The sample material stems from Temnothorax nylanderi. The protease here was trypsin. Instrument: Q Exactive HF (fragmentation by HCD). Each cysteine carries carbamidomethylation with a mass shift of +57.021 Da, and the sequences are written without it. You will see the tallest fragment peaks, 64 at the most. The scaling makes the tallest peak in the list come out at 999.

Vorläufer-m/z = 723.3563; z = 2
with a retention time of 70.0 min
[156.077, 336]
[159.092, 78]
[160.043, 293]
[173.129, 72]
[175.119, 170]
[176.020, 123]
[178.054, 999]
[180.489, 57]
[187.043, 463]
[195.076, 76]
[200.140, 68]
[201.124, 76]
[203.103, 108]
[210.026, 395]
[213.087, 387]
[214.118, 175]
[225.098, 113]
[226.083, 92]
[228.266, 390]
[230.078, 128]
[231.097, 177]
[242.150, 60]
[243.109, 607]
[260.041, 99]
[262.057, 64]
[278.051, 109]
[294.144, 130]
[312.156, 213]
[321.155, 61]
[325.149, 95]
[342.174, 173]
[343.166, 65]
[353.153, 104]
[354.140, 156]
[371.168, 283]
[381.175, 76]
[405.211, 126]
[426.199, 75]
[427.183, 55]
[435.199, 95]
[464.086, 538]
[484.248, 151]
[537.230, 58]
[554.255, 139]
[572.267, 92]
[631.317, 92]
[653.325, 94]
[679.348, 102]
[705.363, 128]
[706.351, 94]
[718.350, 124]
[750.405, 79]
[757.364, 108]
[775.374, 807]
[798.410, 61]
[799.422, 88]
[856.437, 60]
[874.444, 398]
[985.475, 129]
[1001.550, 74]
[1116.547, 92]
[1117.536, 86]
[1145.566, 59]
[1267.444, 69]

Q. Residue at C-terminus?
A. The residue is histidine (H).

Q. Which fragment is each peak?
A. {"y1": 156.077, "y2": 243.109, "y3": 371.168, "y4": 484.248, "y5": 631.317, "y6": 718.350, "y7": 775.374, "y8": 874.444, "y10": 1116.547, "b2": 231.097, "b5": 572.267, "y2-H2O": 225.098, "y3-H2O": 353.153, "y3-NH3": 354.140, "y7-H2O": 757.364, "y8-H2O": 856.437, "y9-NH3": 985.475, "b2-H2O": 213.087, "b3-H2O": 312.156, "b4-H2O": 426.199, "b4-NH3": 427.183, "b5-H2O": 554.255, "b6-H2O": 653.325, "a2": 203.103, "TV-CO internal": 173.129, "TV internal": 201.124, "VN internal": 214.118, "IQ internal": 242.150, "GSFI internal": 405.211}

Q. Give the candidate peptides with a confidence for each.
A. ETVNQVGSFIQSH (99%)

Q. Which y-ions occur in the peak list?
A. y1, y2, y3, y4, y5, y6, y7, y8 and y10.

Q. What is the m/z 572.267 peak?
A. The peak at m/z 572.267 is b5: the first 5 residues (ETVNQ), charge 1+.